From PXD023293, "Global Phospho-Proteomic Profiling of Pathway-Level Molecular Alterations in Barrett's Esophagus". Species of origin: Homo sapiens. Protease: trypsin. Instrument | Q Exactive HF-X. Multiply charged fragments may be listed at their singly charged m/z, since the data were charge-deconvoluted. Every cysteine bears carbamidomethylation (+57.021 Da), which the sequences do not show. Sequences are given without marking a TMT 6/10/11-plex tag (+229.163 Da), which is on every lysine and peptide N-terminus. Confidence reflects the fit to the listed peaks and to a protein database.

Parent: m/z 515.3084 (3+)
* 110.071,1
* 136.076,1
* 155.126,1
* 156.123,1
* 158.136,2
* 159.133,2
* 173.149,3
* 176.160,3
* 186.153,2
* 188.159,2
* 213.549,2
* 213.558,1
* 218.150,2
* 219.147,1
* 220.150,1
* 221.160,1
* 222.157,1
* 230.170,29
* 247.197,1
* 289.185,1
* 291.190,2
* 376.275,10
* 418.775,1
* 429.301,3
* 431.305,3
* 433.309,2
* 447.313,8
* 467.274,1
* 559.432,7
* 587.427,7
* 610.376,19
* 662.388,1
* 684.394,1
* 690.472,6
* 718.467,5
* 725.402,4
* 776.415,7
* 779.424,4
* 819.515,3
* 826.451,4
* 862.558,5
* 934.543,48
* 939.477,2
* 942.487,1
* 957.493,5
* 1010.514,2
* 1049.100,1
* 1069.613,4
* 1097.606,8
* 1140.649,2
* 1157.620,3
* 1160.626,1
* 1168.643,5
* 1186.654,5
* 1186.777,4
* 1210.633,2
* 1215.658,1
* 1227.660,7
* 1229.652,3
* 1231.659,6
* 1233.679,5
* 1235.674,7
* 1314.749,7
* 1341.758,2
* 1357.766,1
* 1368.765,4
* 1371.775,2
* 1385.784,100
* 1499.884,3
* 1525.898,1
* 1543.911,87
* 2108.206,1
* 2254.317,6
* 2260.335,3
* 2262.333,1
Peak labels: 376.275 y(1) +K | 447.313 y(2) +A | 610.376 y(3) +Y | 725.402 y(4) +D | 826.451 y(5) +T | 957.493 y(6) +M | 587.427 b(1) +K | 718.467 b(2) +M | 819.515 b(3) +T | 934.543 b(4) +D | 1097.606 b(5) +Y | 1168.643 b(6) +A | 429.301 y(2)-H2O | 939.477 y(6)-H2O | 559.432 a(1) | 690.472 a(2) | 1069.613 a(5) | 1140.649 a(6) | 1543.911 prec | 136.076 immonium Y | 230.170 tag ion
Suggested sequence: KMTDYAK (confidence 0.99)
Molecular formula: C61[13C]12H121N12[15N]3O18S
Calculated mass: 1542.9048 Da
Error: -0.9 ppm
Backbone bonds with an ion: 6 of 6
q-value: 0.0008
From protein: 26S proteasome non-ATPase regulatory subunit 8 (PSMD8, P48556)
Location: 298-304
Protein's organism: Homo sapiens